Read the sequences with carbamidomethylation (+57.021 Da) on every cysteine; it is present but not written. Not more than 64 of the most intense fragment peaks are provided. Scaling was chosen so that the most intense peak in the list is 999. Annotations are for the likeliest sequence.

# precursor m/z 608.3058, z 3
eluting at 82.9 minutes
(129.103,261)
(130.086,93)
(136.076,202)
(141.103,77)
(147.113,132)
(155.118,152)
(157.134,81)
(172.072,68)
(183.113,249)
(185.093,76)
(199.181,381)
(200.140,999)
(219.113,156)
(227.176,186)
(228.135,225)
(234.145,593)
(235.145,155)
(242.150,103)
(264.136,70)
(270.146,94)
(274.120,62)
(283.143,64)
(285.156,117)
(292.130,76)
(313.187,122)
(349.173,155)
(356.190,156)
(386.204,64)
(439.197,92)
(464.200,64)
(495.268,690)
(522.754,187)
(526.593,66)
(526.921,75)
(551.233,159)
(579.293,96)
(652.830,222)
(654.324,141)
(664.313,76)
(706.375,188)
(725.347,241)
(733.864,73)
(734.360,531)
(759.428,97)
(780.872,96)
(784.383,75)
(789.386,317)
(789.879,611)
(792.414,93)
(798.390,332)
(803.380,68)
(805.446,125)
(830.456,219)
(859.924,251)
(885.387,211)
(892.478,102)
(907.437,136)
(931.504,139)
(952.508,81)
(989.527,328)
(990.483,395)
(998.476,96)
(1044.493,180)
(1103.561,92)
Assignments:
147.113	y1 +K
234.145	y2 +S
349.173	y3 +D
464.200	y4 +N[+0.9840]
551.233	y5 +S
664.313	y6 +I
792.414	y7 +K
907.437	y8 +D
1044.493	y9 +H
522.754	y9++
579.293	y10++ +I
652.830	y11++ +F
734.360	y12++ +Y
798.390	y13++ +Q
228.135	b2 +NL
356.190	b3 +Q
129.103	y1-H2O
130.086	y1-NH3
725.347	y12-H2O++
789.386	y13-H2O++
789.879	y13-NH3++
200.140	a2
242.150	int LQ
264.136	int QY-CO
292.130	int QY
439.197	int QYF
136.076	imm(Y)
Peptide candidates:
1) NLQYFIHDKISN[+0.9840]DSK [secure, 99%]
Modified residues: deamidation on N12 | Chemical formula: C81H123N21O27 | Intensity explained: 53% | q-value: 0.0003 | Taxon: Saccharomyces cerevisiae | Neutral mass: 1821.896 Da

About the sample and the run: The sample derives from Saccharomyces cerevisiae. The sample: treatment: anti-FLAG pull-down (bait Xrn1-FLAG); extract: SDS-PAGE in-gel tryptic digest. The digestion used trypsin. MS2 spectra: HCD, acquired on Q Exactive.